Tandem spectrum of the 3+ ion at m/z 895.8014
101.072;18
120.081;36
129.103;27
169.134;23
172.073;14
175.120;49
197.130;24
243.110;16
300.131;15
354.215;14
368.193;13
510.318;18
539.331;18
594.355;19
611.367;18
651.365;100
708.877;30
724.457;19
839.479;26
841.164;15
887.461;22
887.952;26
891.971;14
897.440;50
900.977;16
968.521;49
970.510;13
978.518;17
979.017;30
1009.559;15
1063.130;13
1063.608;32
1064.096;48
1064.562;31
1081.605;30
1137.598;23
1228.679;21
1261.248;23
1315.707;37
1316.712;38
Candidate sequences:
1. NGAGLM(+15.99)GLGVQAGDISFIEDLTHVVR 99%
Molecular formula: C116H189N33O38S
Bond coverage: 13 of 25
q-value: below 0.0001
Order not shown by the fragments: N1-G2, L5-L8, G9-I15, H23-V25
Fragment annotation: 101.072: immonium Q; 120.081: immonium F; 172.073: b2+; 175.120: y1+; 243.110: b3+; 300.131: b4+; 354.215: y6-NH3++; 510.318: y4+; 611.367: y5+; 724.457: y6+; 839.479: y7+; 968.521: y8+; 978.518: y18++; 979.017: y18++ 13C; 1081.605: y9+; 1228.679: y10+; 1315.707: y11+; 1316.712: y11+ 13C

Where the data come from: The study covers Nitratidesulfovibrio vulgaris str. Hildenborough and Methanococcus maripaludis S2. Sample conditions: material: whole cells; medium: CCMA medium, anaerobic, 37 °C; time: stationary phase. Cleaved with trypsin. Instrument: Orbitrap Exploris 480 (fragmentation by HCD).